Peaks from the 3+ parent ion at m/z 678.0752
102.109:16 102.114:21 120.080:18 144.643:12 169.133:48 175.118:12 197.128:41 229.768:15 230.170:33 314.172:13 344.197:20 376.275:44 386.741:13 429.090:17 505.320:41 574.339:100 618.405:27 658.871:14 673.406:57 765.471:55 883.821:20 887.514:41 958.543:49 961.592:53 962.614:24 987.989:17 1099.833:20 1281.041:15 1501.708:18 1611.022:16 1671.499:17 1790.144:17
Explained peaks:
m/z 120.080: imm F
m/z 169.133: int PV-CO
m/z 197.128: int PV
m/z 230.170: whole tag
m/z 314.172: int VVD
m/z 344.197: int PVF
m/z 376.275: y1
m/z 505.320: y2
m/z 574.339: b4
m/z 618.405: y3
m/z 673.406: b5
m/z 765.471: y4
m/z 887.514: b7
m/z 958.543: b8
m/z 961.592: y6
Candidate: (tmt)-SSAVVVDAIPVFLEK(tmt)
Reliability: 0.99
Next best: none found
Mods: a TMT 6/10/11-plex tag on the N-terminus and a TMT 6/10/11-plex tag on K15; Protein: E3 ubiquitin-protein ligase TRIP12 (Trip12, F1LP64); Neutral mass: 2031.204 Da; Residues whose order the peaks leave open: S1-V4, V6-D7, P10-V11

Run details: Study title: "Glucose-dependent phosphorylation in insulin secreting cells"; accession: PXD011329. The origin of the sample is Rattus norvegicus. The sample: strain: INS-1E; material: cell lysate; medium: Krebs-Ringer bicarbonate HEPES buffer; multiplexed conditions: high glucose 16.7 mM and low glucose 2.5 mM at 5, 30 and 60 min. The protease here was trypsin. Instrument used: LTQ Orbitrap Elite.